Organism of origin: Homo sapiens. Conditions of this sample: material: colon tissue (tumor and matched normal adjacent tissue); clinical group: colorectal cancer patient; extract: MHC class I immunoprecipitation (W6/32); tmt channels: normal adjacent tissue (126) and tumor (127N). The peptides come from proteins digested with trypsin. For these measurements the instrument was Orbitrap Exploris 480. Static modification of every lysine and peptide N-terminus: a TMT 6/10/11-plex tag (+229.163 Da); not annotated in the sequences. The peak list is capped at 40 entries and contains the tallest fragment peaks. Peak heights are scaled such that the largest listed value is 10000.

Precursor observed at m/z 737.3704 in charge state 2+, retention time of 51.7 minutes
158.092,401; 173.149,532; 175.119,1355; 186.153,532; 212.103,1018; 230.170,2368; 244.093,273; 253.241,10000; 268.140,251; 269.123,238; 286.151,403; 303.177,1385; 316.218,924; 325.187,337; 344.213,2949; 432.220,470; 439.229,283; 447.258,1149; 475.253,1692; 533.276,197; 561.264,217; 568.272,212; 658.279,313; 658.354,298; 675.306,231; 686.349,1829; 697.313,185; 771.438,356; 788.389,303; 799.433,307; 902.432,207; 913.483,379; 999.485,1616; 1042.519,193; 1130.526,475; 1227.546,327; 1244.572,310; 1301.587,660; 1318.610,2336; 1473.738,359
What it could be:
  NMPNLNEEQR, very high, 99%
Mods: only the fixed ones; Chemical formula: C57[13C]4H101N18[15N]O21S; Error: +1.2 ppm; Backbone bonds with an ion: 9 of 9; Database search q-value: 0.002; Organism: Staphylococcus aureus; Measured neutral mass: 1472.726 Da; Peptide ends: one end was not made by the enzyme; Order not shown by the fragments: none
Ion assignments: 344.21 b1; 230.17 cleaved tag; 686.35 b4; 475.25 b2; 999.49 y8; 303.18 y2; 175.12 y1; 447.26 a2; 212.10 internal PN; 316.22 a1; 1130.53 y9; 432.22 y3; 286.15 y2-17; 158.09 y1-17; 913.48 b6; 1473.74 prec; 771.44 a5; 325.19 internal PNL; 658.28 y5-17; 799.43 b5; 788.39 y6; 658.35 a4; 439.23 internal PNLN; 244.09 internal NE; 675.31 y5; 561.26 y4; 568.27 internal PNLNE; 902.43 y7; 1042.52 b7; 697.31 internal PNLNEE